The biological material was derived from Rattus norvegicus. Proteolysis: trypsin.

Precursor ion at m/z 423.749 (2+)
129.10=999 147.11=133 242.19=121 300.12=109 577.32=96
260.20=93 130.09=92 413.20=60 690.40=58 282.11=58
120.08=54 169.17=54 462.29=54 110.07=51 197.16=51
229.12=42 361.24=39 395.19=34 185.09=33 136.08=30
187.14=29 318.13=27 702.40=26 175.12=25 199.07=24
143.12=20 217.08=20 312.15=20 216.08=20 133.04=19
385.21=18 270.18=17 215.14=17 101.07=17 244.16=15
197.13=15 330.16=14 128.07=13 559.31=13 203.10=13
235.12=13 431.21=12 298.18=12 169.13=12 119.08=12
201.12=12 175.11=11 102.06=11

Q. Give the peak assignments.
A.
ion	m/z
y1 +K	147.11
y2 +L	260.20
y3 +T	361.24
y4 +T	462.29
y5 +D	577.32
y6 +L	690.40
b2 +(cam)-VL	270.18
b3 +D	385.21
y1-NH3	130.09
y5-H2O	559.31
a1	129.10
a2	242.19
internal-TT-CO	175.11
internal-TT-H2O	185.09
internal-TL-CO	187.14
internal-TL-H2O	197.13
internal-DT-H2O	199.07
internal-LD-CO	201.12
internal-TT	203.10
internal-TL	215.14
internal-DT	217.08
internal-LD	229.12
internal-DTT-H2O	300.12
internal-LDT-H2O	312.15
internal-DTT	318.13
internal-LDT	330.16
internal-LDTT	431.21

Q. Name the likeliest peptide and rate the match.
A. (cam)-VLDTTLK
How sure: 90%

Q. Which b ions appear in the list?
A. b2 and b3.

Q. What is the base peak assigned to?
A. The peak at m/z 129.10 is assigned to a1, which represents the first residue (V), charge 1+, minus CO.

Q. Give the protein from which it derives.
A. Vitamin D-binding protein (Gc, P04276), residues 364 to 370.